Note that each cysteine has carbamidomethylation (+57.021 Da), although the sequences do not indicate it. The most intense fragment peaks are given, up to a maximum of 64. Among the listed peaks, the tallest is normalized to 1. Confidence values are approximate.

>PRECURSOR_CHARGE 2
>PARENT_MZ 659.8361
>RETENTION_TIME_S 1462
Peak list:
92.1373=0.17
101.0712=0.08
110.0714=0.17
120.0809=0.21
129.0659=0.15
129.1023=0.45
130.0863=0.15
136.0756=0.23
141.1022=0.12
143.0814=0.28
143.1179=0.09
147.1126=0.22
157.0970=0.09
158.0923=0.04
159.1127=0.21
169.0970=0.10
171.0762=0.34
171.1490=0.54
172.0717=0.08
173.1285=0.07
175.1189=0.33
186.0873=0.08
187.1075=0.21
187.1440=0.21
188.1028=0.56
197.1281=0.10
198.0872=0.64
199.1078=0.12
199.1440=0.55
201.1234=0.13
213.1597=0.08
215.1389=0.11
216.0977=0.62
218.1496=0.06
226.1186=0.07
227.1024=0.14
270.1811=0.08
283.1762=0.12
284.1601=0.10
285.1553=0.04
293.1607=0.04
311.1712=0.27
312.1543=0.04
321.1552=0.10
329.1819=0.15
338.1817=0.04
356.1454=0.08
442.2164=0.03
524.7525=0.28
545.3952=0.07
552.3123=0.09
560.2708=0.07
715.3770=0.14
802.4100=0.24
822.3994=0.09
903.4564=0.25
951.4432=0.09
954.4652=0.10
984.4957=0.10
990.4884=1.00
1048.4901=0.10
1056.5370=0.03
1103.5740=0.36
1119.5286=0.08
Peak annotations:
990.4884  y8+
198.0872  b2-H2O+
216.0977  b2+
188.1028  a2+
1103.5740  y9+
175.1189  y1+
311.1712  b3-H2O+
903.4564  y7+
802.4100  y6+
136.0756  imm. Y
187.1440  internal TI-CO
329.1819  b3+
715.3770  y5+
201.1234  internal IS
215.1389  internal TI
197.1281  internal TI-H2O
321.1552  y2-NH3+
552.3123  y4+
173.1285  internal IS-CO
158.0923  y1-NH3+
312.1543  b3-NH3+
338.1817  y2+
Proposed sequence: NTISTSYTLYR
Certainty: 99%
Could also be: none in contention
Modifications: none; Molecular formula: C58H91N15O20; Theoretical neutral mass: 1317.6565 Da; Cleavages seen: 8 of 10; Protein match: Bacterial group 3 Ig-like protein (RIL182_00909, C7G8U2); Location: 258-268; Measured neutral mass: 1317.658 Da

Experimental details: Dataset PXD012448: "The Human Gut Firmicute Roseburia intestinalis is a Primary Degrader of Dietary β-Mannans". The sample was sourced from Roseburia intestinalis L1-82. Conditions of this sample: strain: L1-82; genome: PRJNA30005; medium: YCFA with 0.5% acetylated galactoglucomannan; time: mid-exponential phase. Protease for the digest: trypsin. Peptides were fragmented with HCD and the spectra were recorded on Q Exactive.